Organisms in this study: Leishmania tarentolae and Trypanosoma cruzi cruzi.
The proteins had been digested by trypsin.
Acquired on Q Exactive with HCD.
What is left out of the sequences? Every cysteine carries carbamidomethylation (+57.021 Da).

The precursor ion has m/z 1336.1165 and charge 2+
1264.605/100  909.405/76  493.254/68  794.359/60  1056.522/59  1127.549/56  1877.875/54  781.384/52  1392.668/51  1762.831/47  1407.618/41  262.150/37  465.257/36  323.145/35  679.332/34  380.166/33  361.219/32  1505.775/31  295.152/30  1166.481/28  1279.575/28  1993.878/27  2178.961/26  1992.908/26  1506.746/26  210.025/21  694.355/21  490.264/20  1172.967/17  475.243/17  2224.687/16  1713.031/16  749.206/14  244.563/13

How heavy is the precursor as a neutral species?
That works out to 2670.218 Da: (m/z − 1.00728) × 2.

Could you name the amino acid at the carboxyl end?
That is arginine (R).

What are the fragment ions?
262.150 y2, 361.219 y3, 490.264 y4, 694.355 y6, 781.384 y7, 1056.522 y9, 1127.549 y10, 1264.605 y11, 1392.668 y12, 1505.775 y13, 1762.831 y15, 1877.875 y16, 1992.908 y17, 2178.961 y18, 323.145 b4, 380.166 b5, 493.254 b6, 679.332 b7, 794.359 b8, 1166.481 b11, 1279.575 b12, 1407.618 b13, 475.243 b6-18, 295.152 a4, 465.257 a6

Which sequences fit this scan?
#1 AGGHGLWDDQELQHAFQSGFEVSR [almost certain]